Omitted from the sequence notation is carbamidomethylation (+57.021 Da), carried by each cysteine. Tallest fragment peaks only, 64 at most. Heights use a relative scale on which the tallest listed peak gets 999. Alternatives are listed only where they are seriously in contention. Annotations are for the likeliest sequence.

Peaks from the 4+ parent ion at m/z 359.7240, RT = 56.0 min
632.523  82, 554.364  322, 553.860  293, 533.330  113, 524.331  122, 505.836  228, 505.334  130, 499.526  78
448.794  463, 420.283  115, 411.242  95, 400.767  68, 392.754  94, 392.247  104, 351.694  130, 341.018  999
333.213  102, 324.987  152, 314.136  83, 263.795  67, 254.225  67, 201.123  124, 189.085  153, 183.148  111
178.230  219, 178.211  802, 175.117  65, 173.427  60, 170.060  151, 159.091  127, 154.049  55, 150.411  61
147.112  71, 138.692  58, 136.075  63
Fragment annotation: 175.12: y1 +R, 392.25: y5^2+, 448.79: y6^2+ +L, 505.33: y7^2+ +L, 553.86: y8^2+ +P, 201.12: b2 +LS, 411.24: y3-NH3, 524.33: y4-NH3, 314.14: internal SEP, 554.36: y8^2+ iso1
Putative peptide: LSEPLLK(+114.04)LRPR, very strong
Modified residues: a diglycine remnant of ubiquitin on K7 | Formula: C64H114N20O17 | Bonds covered: 6 of 10 | Protein match: DNA-dependent metalloprotease SPRTN (SPRTN, Q9H040) | Position in protein: 92-102 | Protein's organism: Homo sapiens | Residues whose order the peaks leave open: L1-S2, K7-P10

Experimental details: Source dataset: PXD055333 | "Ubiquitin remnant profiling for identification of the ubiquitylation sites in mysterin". Derived from Homo sapiens. Experimental condition: strain: HEK293T; material: cells; genotype: mysterin wild type overexpression; extract: K-ε-GG ubiquitin remnant peptide enrichment. Proteins were subjected to digestion with trypsin. Which instrument and fragmentation? Orbitrap Fusion Lumos and HCD.